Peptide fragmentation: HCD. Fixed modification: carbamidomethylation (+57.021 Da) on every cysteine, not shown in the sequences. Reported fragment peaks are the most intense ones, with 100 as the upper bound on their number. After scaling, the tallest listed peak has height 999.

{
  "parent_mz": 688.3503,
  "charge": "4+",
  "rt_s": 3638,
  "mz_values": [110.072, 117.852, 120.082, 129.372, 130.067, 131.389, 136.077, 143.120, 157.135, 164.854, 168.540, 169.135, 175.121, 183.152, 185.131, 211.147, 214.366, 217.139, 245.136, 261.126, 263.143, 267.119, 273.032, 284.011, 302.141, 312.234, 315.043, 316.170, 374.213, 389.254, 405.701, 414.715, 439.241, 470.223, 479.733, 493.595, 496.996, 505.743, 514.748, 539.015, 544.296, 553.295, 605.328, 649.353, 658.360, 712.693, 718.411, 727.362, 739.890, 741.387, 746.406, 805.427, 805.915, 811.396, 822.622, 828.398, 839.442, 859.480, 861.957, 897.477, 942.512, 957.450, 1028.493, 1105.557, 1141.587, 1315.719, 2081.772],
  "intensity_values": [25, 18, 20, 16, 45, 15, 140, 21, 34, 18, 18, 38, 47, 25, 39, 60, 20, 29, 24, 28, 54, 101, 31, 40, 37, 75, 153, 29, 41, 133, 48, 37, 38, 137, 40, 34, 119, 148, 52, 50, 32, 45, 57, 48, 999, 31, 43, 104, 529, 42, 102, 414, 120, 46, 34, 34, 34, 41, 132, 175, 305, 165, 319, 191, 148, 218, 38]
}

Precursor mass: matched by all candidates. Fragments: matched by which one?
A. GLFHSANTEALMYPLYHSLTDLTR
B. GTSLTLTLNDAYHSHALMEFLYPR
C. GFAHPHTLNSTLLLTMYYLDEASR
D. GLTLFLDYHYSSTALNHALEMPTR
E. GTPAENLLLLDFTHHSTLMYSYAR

(A)
Ion types: b and y; matched: 19 for A, 2 for B, 1 for C, 1 for D and 1 for E.

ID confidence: 99%
What each peak is: 175.121 (y1), 389.254 (y3), 605.328 (y5), 718.411 (y6), 942.512 (y8), 1105.557 (y9), 553.295 (y9(2+)), 1315.719 (y11), 658.360 (y11(2+)), 439.241 (y11(3+)), 739.890 (y12(2+)), 493.595 (y12(3+)), 805.427 (y13(2+)), 861.957 (y14(2+)), 897.477 (y15(2+)), 727.362 (b7), 828.398 (b8), 414.715 (b8(2+)), 957.450 (b9), 1028.493 (b10), 514.748 (b10(2+)), 1141.587 (b11), 649.353 (y11-H2O(2+)), 811.396 (b8-NH3), 405.701 (b8-H2O(2+)), 470.223 (b9-H2O(2+)), 505.743 (b10-H2O(2+)), 143.120 (a2), 157.135 (int AL-CO), 183.152 (int PL-CO), 185.131 (int AL), 211.147 (int PL), 217.139 (int LM-CO), 245.136 (int LM), 261.126 (int YP), 316.170 (int ALM), 374.213 (int YPL), 110.072 (immonium H), 120.082 (immonium F), 136.077 (immonium Y)